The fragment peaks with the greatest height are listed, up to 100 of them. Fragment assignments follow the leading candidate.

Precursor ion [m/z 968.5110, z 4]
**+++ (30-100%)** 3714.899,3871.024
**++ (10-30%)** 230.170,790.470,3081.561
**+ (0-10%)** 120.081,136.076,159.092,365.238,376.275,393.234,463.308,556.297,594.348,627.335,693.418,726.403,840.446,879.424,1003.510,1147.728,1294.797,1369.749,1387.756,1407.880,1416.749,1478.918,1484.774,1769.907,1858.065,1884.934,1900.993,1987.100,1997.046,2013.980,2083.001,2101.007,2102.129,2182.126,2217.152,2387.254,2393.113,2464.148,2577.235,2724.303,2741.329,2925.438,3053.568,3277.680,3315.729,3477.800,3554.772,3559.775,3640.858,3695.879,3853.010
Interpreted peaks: 376.275 (y1) | 463.308 (y2) | 594.348 (y3) | 693.418 (y4) | 790.470 (y5) | 1147.728 (y6) | 1294.797 (y7) | 1407.880 (y8) | 1478.918 (y9) | 1858.065 (y12) | 1987.100 (y13) | 2102.129 (y14) | 2217.152 (y15) | 2387.254 (y17) | 3315.729 (y25) | 393.234 (b1) | 556.297 (b2) | 627.335 (b3) | 726.403 (b4) | 840.446 (b5) | 1003.510 (b6) | 1369.749 (b9) | 1484.774 (b10) | 1769.907 (b13) | 1884.934 (b14) | 2013.980 (b15) | 2101.007 (b16) | 2393.113 (b18) | 2464.148 (b19) | 2577.235 (b20) | 2724.303 (b21) | 3081.561 (b22) | 3277.680 (b24) | 2083.001 (b16-H2O) | 365.238 (a1) | 3053.568 (a22) | 3871.024 (precursor) | 120.081 (imm F) | 136.076 (imm Y) | 230.170 (intact tag)
Proposed sequence: [+229.1629]-YYAVNYPLRDGIDDESYEAIFK[+229.1629]PVMSK[+229.1629], confident, 99%
Mods: a TMT 6/10/11-plex tag on the N-terminus, a TMT 6/10/11-plex tag on K22 and a TMT 6/10/11-plex tag on K27 | Precursor mass error: -0.2 ppm | Cleavages seen: 22 of 26 | From protein: Histone deacetylase 1 (HDAC1, Q13547) | Organism: Homo sapiens | Precursor neutral mass: 3870.015 Da | Order not fixed by the main ion series: P7-R9, G11-I12, Y17-E18

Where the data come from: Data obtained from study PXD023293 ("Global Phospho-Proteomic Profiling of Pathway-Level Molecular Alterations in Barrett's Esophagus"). The sample under study is from Homo sapiens. Experimental condition: material: esophageal biopsy; multiplexed: Barrett's esophagus, paired adjacent normal and non-Barrett's control biopsies. Proteolysis was carried out with trypsin. Which instrument? Q Exactive HF-X. Fragment m/z values are singly charged equivalents where a charge could be assigned, and as recorded otherwise.